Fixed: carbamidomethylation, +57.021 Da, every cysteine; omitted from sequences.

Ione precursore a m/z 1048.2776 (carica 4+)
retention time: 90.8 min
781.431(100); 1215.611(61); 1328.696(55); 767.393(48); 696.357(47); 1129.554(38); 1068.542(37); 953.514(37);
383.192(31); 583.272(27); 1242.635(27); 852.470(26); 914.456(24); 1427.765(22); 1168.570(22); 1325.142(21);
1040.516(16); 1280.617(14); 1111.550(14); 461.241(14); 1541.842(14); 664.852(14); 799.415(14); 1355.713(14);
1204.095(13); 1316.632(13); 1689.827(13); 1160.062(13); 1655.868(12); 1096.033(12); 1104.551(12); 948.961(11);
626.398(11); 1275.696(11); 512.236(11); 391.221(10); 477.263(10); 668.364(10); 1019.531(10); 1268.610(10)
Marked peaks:
mz,ion
781.431,y7
391.221,y7^2
852.470,y8
953.514,y9
477.263,y9^2
1068.542,y10
1215.611,y11
1328.696,y12
664.852,y12^2
1427.765,y13
1040.516,y18^2
1104.551,y19^2
1168.570,y20^2
1204.095,y21^2
1325.142,y23^2
1541.842,b15
1655.868,b16
1096.033,y19-NH3^2
1160.062,y20-NH3^2
1316.632,y23-NH3^2
383.192,internal PGID
512.236,internal PGIDE
583.272,internal PGIDEA
Sequence: SVPGIDEAIAFSQIINQAQQM[Oxidation]NYDLVLFDTAPTGHTLR
Confidence: probable, 90%
Lower-ranked matches: nothing close
Modified residues: oxidation on M21; Calculated monoisotopic mass: 4189.0790 Da; Explained intensity: 64%; Backbone bonds with an ion: 13 of 37; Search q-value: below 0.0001; From protein: ATPase ASNA1 homolog (EHI_177400, C4LY44); Residues: 126-163

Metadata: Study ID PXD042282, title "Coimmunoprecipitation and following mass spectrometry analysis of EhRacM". In terms of species, the sample is from Entamoeba histolytica HM-1:IMSS. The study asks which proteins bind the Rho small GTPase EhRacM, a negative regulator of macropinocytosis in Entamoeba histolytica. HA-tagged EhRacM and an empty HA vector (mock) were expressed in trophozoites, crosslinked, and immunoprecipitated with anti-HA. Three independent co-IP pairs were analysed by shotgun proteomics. Experimental condition: strain: HM-1:IMSS; material: trophozoites; genotype: empty vector (pEhEx-HA mock); treatment: DSP crosslinking; medium: BIS medium; extract: anti-HA co-immunoprecipitation eluate. Digestion of the proteins employed trypsin. The instrument was Orbitrap Fusion Lumos.